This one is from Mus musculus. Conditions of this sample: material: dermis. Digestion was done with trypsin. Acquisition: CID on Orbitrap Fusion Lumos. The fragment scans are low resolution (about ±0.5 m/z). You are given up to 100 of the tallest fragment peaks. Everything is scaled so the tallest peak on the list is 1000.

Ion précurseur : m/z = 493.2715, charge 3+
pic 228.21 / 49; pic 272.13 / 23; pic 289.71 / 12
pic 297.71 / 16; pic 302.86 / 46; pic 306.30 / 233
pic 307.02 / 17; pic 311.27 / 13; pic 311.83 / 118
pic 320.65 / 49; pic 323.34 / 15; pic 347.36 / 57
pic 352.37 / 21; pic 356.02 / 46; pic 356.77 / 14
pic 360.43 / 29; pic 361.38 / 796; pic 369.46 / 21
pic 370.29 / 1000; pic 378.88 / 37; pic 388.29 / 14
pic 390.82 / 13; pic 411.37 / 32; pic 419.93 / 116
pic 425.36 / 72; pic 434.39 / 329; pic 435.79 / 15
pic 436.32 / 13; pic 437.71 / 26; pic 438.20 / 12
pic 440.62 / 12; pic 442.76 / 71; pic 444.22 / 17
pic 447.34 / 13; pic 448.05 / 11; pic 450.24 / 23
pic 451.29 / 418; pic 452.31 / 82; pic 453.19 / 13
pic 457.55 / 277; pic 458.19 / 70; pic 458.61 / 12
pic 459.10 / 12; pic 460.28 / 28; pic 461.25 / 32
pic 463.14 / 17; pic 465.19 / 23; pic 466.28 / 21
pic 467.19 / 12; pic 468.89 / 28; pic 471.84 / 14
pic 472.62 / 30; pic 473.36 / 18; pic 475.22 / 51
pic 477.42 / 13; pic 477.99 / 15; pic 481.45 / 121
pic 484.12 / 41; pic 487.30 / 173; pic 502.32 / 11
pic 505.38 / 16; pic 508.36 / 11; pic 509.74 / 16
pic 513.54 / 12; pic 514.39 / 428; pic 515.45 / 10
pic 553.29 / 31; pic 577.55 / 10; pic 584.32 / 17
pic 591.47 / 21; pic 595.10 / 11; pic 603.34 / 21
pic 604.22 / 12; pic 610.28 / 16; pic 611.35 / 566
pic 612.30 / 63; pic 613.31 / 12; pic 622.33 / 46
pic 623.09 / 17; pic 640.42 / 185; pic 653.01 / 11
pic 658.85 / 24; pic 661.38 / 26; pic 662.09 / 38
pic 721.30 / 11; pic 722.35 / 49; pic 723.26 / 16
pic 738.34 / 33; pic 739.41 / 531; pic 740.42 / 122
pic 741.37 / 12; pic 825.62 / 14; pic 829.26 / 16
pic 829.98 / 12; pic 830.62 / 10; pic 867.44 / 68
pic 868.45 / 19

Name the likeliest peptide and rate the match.
(+304.21)-M(+15.99)TSVQC(+57.02)K(+304.21), probability 99%

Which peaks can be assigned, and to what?
ion	m/z
y2^2+	306.30
b4-H2O^2+	361.38
b4^2+	370.29
y4^2+	419.93
b5^2+	434.39
y1	451.29
precursor-H2O^3+	487.30
b6^2+	514.39
b2	553.29
y2	611.35
b3-H2O	622.33
b3	640.42
y3-NH3	722.35
y3-NH3 M+1	723.26
y3 or b4	739.41
b5	867.44
b5 M+1	868.45

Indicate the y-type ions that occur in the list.
y1, y2 and y4.

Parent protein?
Ribonuclease 4 (Rnase4, Q9JJH1), residues 63 to 69.

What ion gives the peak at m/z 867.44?
At m/z 867.44: b5, corresponding to the first 5 residues (MTSVQ), charge 1+.

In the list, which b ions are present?
b2, b3, b4, b5 and b6.